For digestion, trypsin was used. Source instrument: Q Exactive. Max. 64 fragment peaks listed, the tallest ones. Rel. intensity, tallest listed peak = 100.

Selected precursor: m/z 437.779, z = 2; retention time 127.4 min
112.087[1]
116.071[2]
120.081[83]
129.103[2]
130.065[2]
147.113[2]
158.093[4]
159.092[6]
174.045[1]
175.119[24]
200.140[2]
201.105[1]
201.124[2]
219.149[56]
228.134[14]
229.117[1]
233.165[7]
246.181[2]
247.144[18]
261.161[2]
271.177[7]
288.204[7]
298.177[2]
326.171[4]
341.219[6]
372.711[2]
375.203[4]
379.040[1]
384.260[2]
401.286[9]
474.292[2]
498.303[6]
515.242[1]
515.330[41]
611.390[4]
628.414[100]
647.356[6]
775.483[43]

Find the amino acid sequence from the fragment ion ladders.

Precursor: m/z 437.779; charge: 2+; neutral mass: 873.543 Da.

Start at 19.018 (water plus a proton) and follow the y series from the C-terminus:
y1 175.119: +156.101 = R
y2 288.204: +113.085 = L/I
y3 401.286: +113.082 = L/I
y4 515.330: +114.044 = N
y5 628.414: +113.084 = L/I
y6 775.483: +147.069 = F
MH+ - last y ion: 99.07 = V

The matching sequence is VFLNILR, which has a calculated mass of 873.544 Da. These steps cannot tell L from I.

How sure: 99%
Ion assignments: 112.087 immonium R-NH3; 120.081 immonium F; 158.093 y(1)-NH3; 175.119 y(1); 200.140 int. LN-CO; 219.149 a(2); 228.134 int. LN; 233.165 int. FL-CO; 247.144 b(2); 261.161 int. FL; 271.177 y(2)-NH3; 288.204 y(2); 341.219 int. LNI; 375.203 int. FLN; 384.260 y(3)-NH3; 401.286 y(3); 498.303 y(4)-NH3; 515.330 y(4); 611.390 y(5)-NH3; 628.414 y(5); 775.483 y(6)